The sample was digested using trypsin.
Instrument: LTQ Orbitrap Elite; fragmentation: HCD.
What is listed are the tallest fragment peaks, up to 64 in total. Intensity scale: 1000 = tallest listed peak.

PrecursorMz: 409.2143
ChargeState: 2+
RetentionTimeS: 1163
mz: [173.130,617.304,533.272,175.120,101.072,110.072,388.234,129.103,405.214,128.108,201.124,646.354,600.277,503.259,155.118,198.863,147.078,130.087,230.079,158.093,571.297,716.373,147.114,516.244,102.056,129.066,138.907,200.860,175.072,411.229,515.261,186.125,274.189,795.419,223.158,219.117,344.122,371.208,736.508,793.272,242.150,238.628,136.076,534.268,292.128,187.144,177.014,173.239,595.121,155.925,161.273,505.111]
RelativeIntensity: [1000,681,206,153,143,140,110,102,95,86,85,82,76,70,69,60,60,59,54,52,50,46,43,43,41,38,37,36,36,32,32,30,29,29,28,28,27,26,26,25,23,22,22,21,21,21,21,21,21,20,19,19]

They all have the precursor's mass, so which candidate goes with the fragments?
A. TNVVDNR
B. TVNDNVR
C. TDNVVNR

B fits best.

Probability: 99%
Annotation: 175.12 (y1); 274.19 (y2); 388.23 (y3); 503.26 (y4); 617.30 (y5); 716.37 (y6); 201.12 (b2); 158.09 (y1-NH3); 371.21 (y3-NH3); 600.28 (y5-NH3); 173.13 (a2); 230.08 (int ND); 344.12 (int NDN)